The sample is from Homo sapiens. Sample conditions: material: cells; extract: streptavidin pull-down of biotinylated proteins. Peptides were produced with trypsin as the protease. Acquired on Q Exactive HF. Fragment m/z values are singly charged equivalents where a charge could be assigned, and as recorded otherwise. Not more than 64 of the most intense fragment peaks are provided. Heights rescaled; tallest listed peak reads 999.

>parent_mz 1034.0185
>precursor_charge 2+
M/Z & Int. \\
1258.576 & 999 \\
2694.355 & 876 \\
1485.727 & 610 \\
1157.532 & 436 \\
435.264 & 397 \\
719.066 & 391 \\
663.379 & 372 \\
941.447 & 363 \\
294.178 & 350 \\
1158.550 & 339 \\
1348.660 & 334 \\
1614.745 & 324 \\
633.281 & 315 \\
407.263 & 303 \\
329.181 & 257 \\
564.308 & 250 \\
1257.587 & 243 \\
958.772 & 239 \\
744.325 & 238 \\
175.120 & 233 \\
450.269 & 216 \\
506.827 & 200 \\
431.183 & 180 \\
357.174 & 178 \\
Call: EPLLENLTSEYDLDLFR (high, 90%)
Modifications: none
Chemical formula: C93H143N21O32
Precursor error: +0.8 ppm
Order not shown by the fragments: E1-L4, N6-L7, S9-E10, Y11-D12, L13-D14, L15-F16
Annotated peaks: {"y10": 1258.58, "y12": 1485.73, "y9": 1157.53, "y3": 435.26, "y5": 663.38, "y7": 941.45, "y13": 1614.75, "b5-H2O": 564.31, "y1": 175.12, "internal LEN": 357.17}